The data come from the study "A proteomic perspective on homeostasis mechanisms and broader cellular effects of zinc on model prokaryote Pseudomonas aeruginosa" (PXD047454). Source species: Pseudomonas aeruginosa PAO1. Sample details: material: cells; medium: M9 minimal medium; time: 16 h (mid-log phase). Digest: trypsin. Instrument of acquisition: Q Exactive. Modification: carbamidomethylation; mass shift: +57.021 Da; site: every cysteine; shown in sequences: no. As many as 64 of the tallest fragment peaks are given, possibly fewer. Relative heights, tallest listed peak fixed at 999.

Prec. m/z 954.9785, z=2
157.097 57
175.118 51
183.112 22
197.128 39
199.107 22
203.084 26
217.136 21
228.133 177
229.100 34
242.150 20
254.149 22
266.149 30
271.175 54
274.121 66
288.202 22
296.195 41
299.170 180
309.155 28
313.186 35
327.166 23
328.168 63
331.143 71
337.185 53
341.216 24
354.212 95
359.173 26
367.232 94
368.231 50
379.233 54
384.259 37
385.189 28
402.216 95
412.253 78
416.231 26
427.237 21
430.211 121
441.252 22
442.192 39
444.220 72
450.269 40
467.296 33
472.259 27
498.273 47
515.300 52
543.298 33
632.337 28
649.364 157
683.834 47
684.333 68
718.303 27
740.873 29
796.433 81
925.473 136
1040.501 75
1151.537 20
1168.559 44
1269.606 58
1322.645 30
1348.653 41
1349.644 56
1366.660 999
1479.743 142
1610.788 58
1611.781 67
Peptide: GVAAMLPTQDEFPYTIR (confidence 99%)
Molecular formula: C86H133N21O26S; Calculated monoisotopic mass: 1907.9451 Da; Precursor mass error: -1.4 ppm; Explained intensity: 71%; Cleavages seen: 13 of 16; Observed mass: 1907.942 Da
Annotation: {"b2": 157.097, "y1": 175.118, "internal PT": 199.107, "internal AM": 203.084, "b3": 228.133, "internal VAA": 242.150, "y2-17": 271.175, "internal AAM": 274.121, "y2": 288.202, "b4": 299.170, "internal PTQ-18": 309.155, "internal PTQ": 327.166, "a5": 402.216, "b5": 430.211, "internal PTQD": 442.192, "a6": 515.300, "b6": 543.298, "y5-17": 632.337, "y5": 649.364, "y11^2+": 683.834, "y11^2+ isotope": 684.333, "internal PTQDEF": 718.303, "y6": 796.433, "y7": 925.473, "y8": 1040.501, "y9-17": 1151.537, "y9": 1168.559, "y10": 1269.606, "y11-18": 1348.653, "y11-17": 1349.644, "y11": 1366.660, "y12": 1479.743, "y13": 1610.788, "y13 isotope": 1611.781}